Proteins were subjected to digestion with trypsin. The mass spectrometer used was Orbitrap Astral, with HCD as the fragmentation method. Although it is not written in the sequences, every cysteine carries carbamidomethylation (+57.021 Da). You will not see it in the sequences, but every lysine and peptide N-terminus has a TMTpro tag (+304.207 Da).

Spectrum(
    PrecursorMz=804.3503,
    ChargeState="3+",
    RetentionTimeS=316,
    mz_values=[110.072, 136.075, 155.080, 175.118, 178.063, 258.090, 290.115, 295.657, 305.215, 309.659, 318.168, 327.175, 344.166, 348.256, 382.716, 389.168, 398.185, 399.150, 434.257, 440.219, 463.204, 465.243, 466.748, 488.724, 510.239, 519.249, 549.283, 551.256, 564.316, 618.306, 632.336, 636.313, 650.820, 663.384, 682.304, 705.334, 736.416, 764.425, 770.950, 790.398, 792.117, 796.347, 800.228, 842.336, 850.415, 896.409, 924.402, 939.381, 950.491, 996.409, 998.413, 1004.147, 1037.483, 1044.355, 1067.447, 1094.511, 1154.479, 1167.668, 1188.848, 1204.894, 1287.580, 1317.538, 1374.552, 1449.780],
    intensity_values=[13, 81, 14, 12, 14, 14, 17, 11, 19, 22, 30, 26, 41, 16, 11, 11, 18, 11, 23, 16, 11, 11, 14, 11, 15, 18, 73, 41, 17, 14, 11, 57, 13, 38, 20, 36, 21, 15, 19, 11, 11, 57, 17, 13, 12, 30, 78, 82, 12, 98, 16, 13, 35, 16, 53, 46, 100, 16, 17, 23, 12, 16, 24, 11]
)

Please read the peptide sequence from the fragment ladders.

Precursor m/z 804.3503, charge 3+, neutral mass 2410.029 Da.

y series read C-terminus first; origin at water plus a proton (19.018):
y1 175.118: +156.100 = R
y? 551.256: +376.138 = residues not identified by this step
y? 682.304: +131.048 = M
y? 842.336: +160.032 = C(+57.02)
y? 939.381: +97.045 = P
y? 996.409: +57.028 = G
y? 1067.447: +71.038 = A
y? 1154.479: +87.032 = S
y? 1317.538: +163.059 = Y
y? 1374.552: +57.014 = G
Spacing between the final y ion and MH+: 1036.48 = residues not identified by this step

With a proton (1.007) as the starting point, the b ladder from the N-terminus reads:
b1 434.257: +433.250 = E with the terminal +304.21
b2 549.283: +115.026 = D
b3 636.313: +87.030 = S
b4 796.347: +160.034 = C(+57.02)
b5 924.402: +128.055 = Q
b6 1037.483: +113.081 = L/I
b7 1094.511: +57.028 = G

The steps fix EDSCQLGYSAGPCM<376.138>R, where a mass stands for residues that they leave open. Read L as L or I.

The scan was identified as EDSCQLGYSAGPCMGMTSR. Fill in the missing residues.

Gap 376.138 -> GMTS (376.142)
Whole peptide: calculated 2410.035 Da, measured 2410.029.

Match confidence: high
Marked peaks: {"136.075": "Y immonium", "155.080": "internal GP", "175.118": "y1", "258.090": "internal PC", "290.115": "internal GMT", "305.215": "tag ion", "434.257": "b1", "549.283": "b2", "551.256": "y5", "618.306": "b3-H2O", "636.313": "b3", "682.304": "y6", "796.347": "b4", "842.336": "y7", "896.409": "a5", "924.402": "b5", "939.381": "y8", "996.409": "y9", "1037.483": "b6", "1067.447": "y10", "1094.511": "b7", "1154.479": "y11", "1317.538": "y12", "1374.552": "y13"}